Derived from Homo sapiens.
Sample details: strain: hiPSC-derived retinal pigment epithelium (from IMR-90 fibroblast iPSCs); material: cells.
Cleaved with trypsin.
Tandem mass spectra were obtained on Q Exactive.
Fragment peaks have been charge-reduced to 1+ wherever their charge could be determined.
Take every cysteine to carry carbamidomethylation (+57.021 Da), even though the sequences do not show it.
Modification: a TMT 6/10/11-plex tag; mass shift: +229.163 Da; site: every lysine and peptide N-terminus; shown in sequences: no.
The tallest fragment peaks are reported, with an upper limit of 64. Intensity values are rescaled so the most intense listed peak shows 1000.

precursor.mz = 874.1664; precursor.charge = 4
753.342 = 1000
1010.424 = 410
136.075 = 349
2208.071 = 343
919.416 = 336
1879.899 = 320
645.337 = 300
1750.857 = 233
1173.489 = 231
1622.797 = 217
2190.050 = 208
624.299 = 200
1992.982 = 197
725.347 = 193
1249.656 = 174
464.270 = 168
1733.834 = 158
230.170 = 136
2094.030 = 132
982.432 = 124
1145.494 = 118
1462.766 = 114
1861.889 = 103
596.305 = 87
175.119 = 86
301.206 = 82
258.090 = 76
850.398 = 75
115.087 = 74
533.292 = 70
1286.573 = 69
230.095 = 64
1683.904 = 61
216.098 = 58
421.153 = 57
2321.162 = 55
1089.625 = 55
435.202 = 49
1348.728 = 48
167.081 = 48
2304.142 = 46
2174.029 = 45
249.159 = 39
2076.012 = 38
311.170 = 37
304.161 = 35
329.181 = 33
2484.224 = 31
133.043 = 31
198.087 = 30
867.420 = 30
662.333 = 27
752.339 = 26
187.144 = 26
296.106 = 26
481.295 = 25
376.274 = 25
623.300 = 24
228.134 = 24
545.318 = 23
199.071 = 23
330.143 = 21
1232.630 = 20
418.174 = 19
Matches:
1) AYCEPCYINTLEQCNVCSKPIMER (confidence 99%)
Modified residues: only the fixed ones
Molecular formula: C142[13C]8H239N37[15N]2O46S5
Mass error: -0.3 ppm
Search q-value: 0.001
Protein match: Lipoma-preferred partner (LPP, Q93052)
Position in protein: 463-486
Taxon: Homo sapiens
Neutral mass: 3492.636 Da
Residues the ladder does not order: S18-K19, P20-I21
Peak annotations:
753.342  b4
1010.424  b6
136.075  Y immonium
2208.071  y16
1879.899  y13
645.337  y5
1750.857  y12
1173.489  b7
1622.797  y11
2190.050  y16-H2O
624.299  b3
1992.982  y14
725.347  a4
1249.656  y8
464.270  b2
1733.834  y12-NH3
230.170  intact tag
2094.030  y15
982.432  a6
1145.494  a7
1462.766  y10
1861.889  y13-H2O
596.305  a3
175.119  y1
301.206  b1
258.090  PC internal
850.398  b5
1286.573  b8
230.095  PC-CO internal
216.098  NT internal
421.153  PCY internal
2321.162  y17
1089.625  y7
435.202  y3
1348.728  y9
2304.142  y17-NH3
2076.012  y15-H2O
311.170  INT-H2O internal
304.161  y2
329.181  INT internal
2484.224  y18
133.043  C(cam) immonium
198.087  NT-H2O internal
867.420  y12-NH3++
228.134  IN internal
545.318  y7++
1232.630  y8-NH3
418.174  y3-NH3